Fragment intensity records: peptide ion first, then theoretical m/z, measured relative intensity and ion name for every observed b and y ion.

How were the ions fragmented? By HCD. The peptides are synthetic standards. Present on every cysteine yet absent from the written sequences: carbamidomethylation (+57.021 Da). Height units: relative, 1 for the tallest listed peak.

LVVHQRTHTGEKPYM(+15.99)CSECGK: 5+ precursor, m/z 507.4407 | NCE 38
-----
147.113 -> 0.54 "y(1)+"
204.134 -> 0.67 "y(2)+"
213.160 -> 0.44 "b(2)+"
364.165 -> 1.00 "y(3)+"
486.280 -> 0.08 "b(8)++"
493.208 -> 0.30 "y(4)+"
495.276 -> 0.18 "b(13)+++"
574.214 -> 0.26 "y(9)++"
580.240 -> 0.46 "y(5)+"
629.836 -> 0.10 "b(11)++"
638.262 -> 0.09 "y(10)++"
652.950 -> 0.09 "y(16)+++"
695.636 -> 0.22 "y(17)+++"
740.270 -> 0.68 "y(6)+"
887.306 -> 0.16 "y(7)+"
1050.369 -> 0.10 "y(8)+"
1147.422 -> 0.20 "y(9)+"
-----

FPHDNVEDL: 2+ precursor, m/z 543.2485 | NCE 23
-----
132.102 -> 0.40 "y(1)+"
247.129 -> 0.87 "y(2)+"
355.666 -> 0.04 "b(6)++"
376.171 -> 0.09 "y(3)+"
420.188 -> 0.14 "b(7)++"
477.701 -> 0.57 "b(8)++"
611.257 -> 0.07 "b(5)+"
710.326 -> 0.39 "b(6)+"
839.368 -> 1.00 "b(7)+"
954.395 -> 0.73 "b(8)+"
-----

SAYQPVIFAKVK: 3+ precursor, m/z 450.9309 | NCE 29
-----
147.113 -> 0.27 "y(1)+"
159.076 -> 0.58 "b(2)+"
223.160 -> 0.04 "y(4)++"
246.181 -> 0.09 "y(2)+"
296.694 -> 0.17 "y(5)++"
322.140 -> 0.17 "b(3)+"
353.237 -> 0.08 "y(6)++"
374.276 -> 0.07 "y(3)+"
445.313 -> 0.28 "y(4)+"
450.198 -> 0.26 "b(4)+"
451.297 -> 0.96 "y(8)++"
515.326 -> 0.05 "y(9)++"
547.251 -> 0.15 "b(5)+"
592.382 -> 0.79 "y(5)+"
596.858 -> 0.19 "y(10)++"
632.377 -> 0.08 "y(11)++"
646.320 -> 0.15 "b(6)+"
705.466 -> 0.97 "y(6)+"
759.404 -> 0.05 "b(7)+"
804.534 -> 0.09 "y(7)+"
901.587 -> 1.00 "y(8)+"
-----

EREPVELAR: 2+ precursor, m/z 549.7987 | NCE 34
-----
175.119 -> 0.48 "y(1)+"
246.156 -> 0.07 "y(2)+"
256.627 -> 0.01 "b(4)++"
286.151 -> 0.18 "b(2)+"
306.161 -> 0.01 "b(5)++"
342.706 -> 0.15 "y(6)++"
359.240 -> 0.28 "y(3)+"
370.682 -> 0.04 "b(6)++"
415.194 -> 0.15 "b(3)+"
427.224 -> 0.02 "b(7)++"
485.277 -> 1.00 "y(8)++"
488.283 -> 0.17 "y(4)+"
512.246 -> 0.01 "b(4)+"
587.351 -> 0.07 "y(5)+"
611.315 -> 0.13 "b(5)+"
684.404 -> 0.77 "y(6)+"
740.357 -> 0.48 "b(6)+"
813.446 -> 0.38 "y(7)+"
853.441 -> 0.17 "b(7)+"
924.479 -> 0.24 "b(8)+"
-----

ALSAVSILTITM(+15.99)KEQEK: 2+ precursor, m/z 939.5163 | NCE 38
-----
147.113 -> 0.50 "y(1)+"
185.128 -> 0.90 "b(2)+"
272.160 -> 1.00 "b(3)+"
343.198 -> 0.39 "b(4)+"
442.266 -> 0.22 "b(5)+"
533.257 -> 0.38 "y(4)+"
661.352 -> 0.66 "y(5)+"
808.387 -> 0.24 "y(6)+"
909.435 -> 0.32 "y(7)+"
1022.519 -> 0.24 "y(8)+"
1123.566 -> 0.33 "y(9)+"
-----

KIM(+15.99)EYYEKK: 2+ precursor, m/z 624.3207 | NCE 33
-----
147.113 -> 1.00 "y(1)+"
242.186 -> 0.19 "b(2)+"
275.208 -> 0.92 "y(2)+"
389.222 -> 0.13 "b(3)+"
404.250 -> 0.17 "y(3)+"
503.731 -> 0.12 "y(7)++"
518.264 -> 0.14 "b(4)+"
560.273 -> 0.31 "y(8)++"
567.314 -> 0.31 "y(4)+"
681.328 -> 0.27 "b(5)+"
730.377 -> 0.25 "y(5)+"
844.391 -> 0.29 "b(6)+"
859.420 -> 0.34 "y(6)+"
973.434 -> 0.57 "b(7)+"
1006.455 -> 0.78 "y(7)+"
1101.529 -> 0.26 "b(8)+"
1119.539 -> 0.47 "y(8)+"
-----

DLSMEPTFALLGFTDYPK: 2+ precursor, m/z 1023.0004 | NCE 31
-----
147.113 -> 0.09 "y(1)+"
229.118 -> 0.63 "b(2)+"
244.166 -> 0.68 "y(2)+"
316.150 -> 1.00 "b(3)+"
407.229 -> 0.33 "y(3)+"
447.191 -> 0.06 "b(4)+"
522.256 -> 0.14 "y(4)+"
576.233 -> 0.12 "b(5)+"
623.304 -> 0.27 "y(5)+"
673.286 -> 0.01 "b(6)+"
735.387 -> 0.05 "y(13)++"
770.372 -> 0.15 "y(6)+"
827.393 -> 0.69 "y(7)+"
940.477 -> 0.37 "y(8)+"
992.439 -> 0.02 "b(9)+"
1053.562 -> 0.26 "y(9)+"
1105.523 -> 0.01 "b(10)+"
1124.599 -> 0.25 "y(10)+"
1271.667 -> 0.14 "y(11)+"
1372.715 -> 0.07 "y(12)+"
1469.767 -> 0.75 "y(13)+"
1598.810 -> 0.07 "y(14)+"
1729.851 -> 0.01 "y(15)+"
1816.883 -> 0.01 "y(16)+"
-----

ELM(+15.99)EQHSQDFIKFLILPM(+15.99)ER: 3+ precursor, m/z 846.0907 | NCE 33
-----
175.119 -> 0.56 "y(1)+"
243.134 -> 0.19 "b(2)+"
548.250 -> 1.00 "y(4)+"
581.836 -> 0.21 "y(9)++"
661.334 -> 0.79 "y(5)+"
774.418 -> 0.99 "y(6)+"
784.329 -> 0.17 "b(6)+"
887.502 -> 0.79 "y(7)+"
1034.570 -> 0.82 "y(8)+"
1114.447 -> 0.21 "b(9)+"
1162.665 -> 0.29 "y(9)+"
1261.515 -> 0.30 "b(10)+"
1374.599 -> 0.41 "b(11)+"
-----

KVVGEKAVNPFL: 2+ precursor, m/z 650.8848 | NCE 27
-----
132.102 -> 0.02 "y(1)+"
228.171 -> 0.22 "b(2)+"
279.170 -> 0.14 "y(2)+"
327.239 -> 0.18 "b(3)+"
376.223 -> 1.00 "y(3)+"
384.261 -> 0.02 "b(4)+"
406.255 -> 0.01 "b(8)++"
463.277 -> 0.06 "b(9)++"
490.266 -> 0.18 "y(4)+"
511.803 -> 0.48 "b(10)++"
513.303 -> 0.14 "b(5)+"
537.303 -> 0.01 "y(10)++"
585.338 -> 0.90 "b(11)++"
589.334 -> 0.01 "y(5)+"
641.398 -> 0.06 "b(6)+"
660.372 -> 0.02 "y(6)+"
712.435 -> 0.05 "b(7)+"
788.466 -> 0.06 "y(7)+"
811.504 -> 0.18 "b(8)+"
917.509 -> 0.02 "y(8)+"
925.547 -> 0.57 "b(9)+"
974.531 -> 0.16 "y(9)+"
1022.599 -> 0.01 "b(10)+"
1073.599 -> 0.34 "y(10)+"
1169.668 -> 0.01 "b(11)+"
1172.667 -> 0.10 "y(11)+"
-----

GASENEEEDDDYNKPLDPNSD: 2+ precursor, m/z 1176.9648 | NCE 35
-----
129.066 -> 0.14 "b(2)+"
216.098 -> 0.32 "b(3)+"
221.077 -> 0.10 "y(2)+"
335.120 -> 0.21 "y(3)+"
432.173 -> 1.00 "y(4)+"
459.183 -> 0.04 "b(5)+"
547.199 -> 0.17 "y(5)+"
588.226 -> 0.09 "b(6)+"
757.336 -> 0.46 "y(7)+"
885.431 -> 0.19 "y(8)+"
999.474 -> 0.04 "y(9)+"
1392.591 -> 0.04 "y(12)+"
-----

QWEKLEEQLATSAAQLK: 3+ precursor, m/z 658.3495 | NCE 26
-----
147.113 -> 0.29 "y(1)+"
260.197 -> 0.13 "y(2)+"
459.293 -> 0.12 "y(4)+"
530.330 -> 0.20 "y(5)+"
536.259 -> 0.16 "b(8)++"
592.801 -> 0.16 "b(9)++"
617.362 -> 0.45 "y(6)+"
628.320 -> 0.16 "b(10)++"
644.841 -> 0.05 "y(12)++"
718.409 -> 1.00 "y(7)+"
722.359 -> 0.05 "b(12)++"
789.446 -> 0.90 "y(8)+"
814.409 -> 0.08 "b(6)+"
829.952 -> 0.15 "y(15)++"
902.531 -> 0.21 "y(9)+"
922.991 -> 0.05 "y(16)++"
1071.510 -> 0.11 "b(8)+"
-----

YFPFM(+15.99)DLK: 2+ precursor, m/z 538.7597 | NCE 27
-----
147.113 -> 0.01 "y(1)+"
260.197 -> 0.09 "y(2)+"
311.139 -> 0.19 "b(2)+"
375.224 -> 0.01 "y(3)+"
383.694 -> 0.57 "y(6)++"
457.228 -> 0.05 "y(7)++"
522.259 -> 0.02 "y(4)+"
669.328 -> 0.05 "y(5)+"
766.380 -> 1.00 "y(6)+"
913.449 -> 0.02 "y(7)+"
930.407 -> 0.01 "b(7)+"
-----

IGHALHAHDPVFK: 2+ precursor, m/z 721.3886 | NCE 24
-----
147.113 -> 0.08 "y(1)+"
294.181 -> 0.26 "y(2)+"
308.172 -> 0.09 "b(3)+"
379.209 -> 0.18 "b(4)+"
476.741 -> 0.05 "b(9)++"
490.302 -> 0.96 "y(4)+"
492.293 -> 0.22 "b(5)+"
574.802 -> 0.32 "b(11)++"
605.329 -> 0.10 "y(5)+"
629.352 -> 0.10 "b(6)+"
636.336 -> 0.40 "y(11)++"
648.336 -> 0.40 "b(12)++"
664.847 -> 0.06 "y(12)++"
700.389 -> 0.14 "b(7)+"
742.388 -> 0.09 "y(6)+"
813.425 -> 0.20 "y(7)+"
837.448 -> 0.11 "b(8)+"
950.484 -> 0.24 "y(8)+"
952.475 -> 1.00 "b(9)+"
1063.568 -> 0.16 "y(9)+"
1134.605 -> 0.09 "y(10)+"
1148.596 -> 0.22 "b(11)+"
1295.664 -> 0.05 "b(12)+"
-----

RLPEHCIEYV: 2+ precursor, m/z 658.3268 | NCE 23
-----
118.086 -> 0.01 "y(1)+"
270.192 -> 0.05 "b(2)+"
281.150 -> 0.14 "y(2)+"
397.192 -> 0.12 "b(6)++"
410.192 -> 0.04 "y(3)+"
453.734 -> 0.13 "b(7)++"
496.288 -> 0.05 "b(4)+"
518.256 -> 1.00 "b(8)++"
599.787 -> 0.72 "b(9)++"
633.347 -> 0.08 "b(5)+"
683.307 -> 0.02 "y(5)+"
793.377 -> 0.06 "b(6)+"
820.366 -> 0.04 "y(6)+"
906.461 -> 0.16 "b(7)+"
1035.504 -> 0.19 "b(8)+"
1046.461 -> 0.03 "y(8)+"
-----